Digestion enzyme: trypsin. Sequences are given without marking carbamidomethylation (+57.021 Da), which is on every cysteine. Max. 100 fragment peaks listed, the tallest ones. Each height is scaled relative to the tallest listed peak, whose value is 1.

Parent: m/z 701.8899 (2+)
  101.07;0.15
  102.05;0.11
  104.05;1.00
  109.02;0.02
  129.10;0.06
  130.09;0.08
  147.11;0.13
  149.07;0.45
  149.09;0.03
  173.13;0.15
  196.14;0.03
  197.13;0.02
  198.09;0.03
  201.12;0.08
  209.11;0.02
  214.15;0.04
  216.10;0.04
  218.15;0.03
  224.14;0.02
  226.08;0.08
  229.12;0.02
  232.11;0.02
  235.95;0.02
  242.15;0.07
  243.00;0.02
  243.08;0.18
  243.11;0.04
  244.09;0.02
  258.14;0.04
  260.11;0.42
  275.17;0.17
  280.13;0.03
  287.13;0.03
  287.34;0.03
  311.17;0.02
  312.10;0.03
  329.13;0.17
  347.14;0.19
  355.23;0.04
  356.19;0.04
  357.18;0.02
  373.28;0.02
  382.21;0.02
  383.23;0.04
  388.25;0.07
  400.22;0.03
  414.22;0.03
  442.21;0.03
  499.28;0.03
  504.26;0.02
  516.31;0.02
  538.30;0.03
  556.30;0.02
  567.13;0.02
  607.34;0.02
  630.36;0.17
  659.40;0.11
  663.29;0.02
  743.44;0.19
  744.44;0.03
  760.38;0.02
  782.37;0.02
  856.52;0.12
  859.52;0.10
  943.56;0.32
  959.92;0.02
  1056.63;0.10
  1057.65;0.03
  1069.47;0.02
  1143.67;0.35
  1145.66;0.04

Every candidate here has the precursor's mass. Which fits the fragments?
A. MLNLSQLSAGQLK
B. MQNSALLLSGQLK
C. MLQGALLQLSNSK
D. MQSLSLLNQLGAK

D. b and y ion matches: 3 for A, 4 for B, 1 for C and 13 for D.

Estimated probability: 99%
What each peak is:
101.07,Q immonium
104.05,M immonium
129.10,y1-H2O
130.09,y1-NH3
147.11,y1
198.09,internal QS-H2O
201.12,y2-NH3
216.10,internal QS
218.15,y2
232.11,a2
243.08,b2-NH3
258.14,y3-NH3
260.11,b2
275.17,y3
329.13,b3-H2O
347.14,b3
356.19,internal LNQ
388.25,y4
442.21,b4-H2O
499.28,y5-NH3
516.31,y5
630.36,y6
743.44,y7
856.52,y8
943.56,y9
1056.63,y10
1143.67,y11
Likely also present: QLISNNEVENVSIGQTLIK (3+), giving b2 242.15, b3 355.23, y3 373.28, y6 659.40, y8 859.52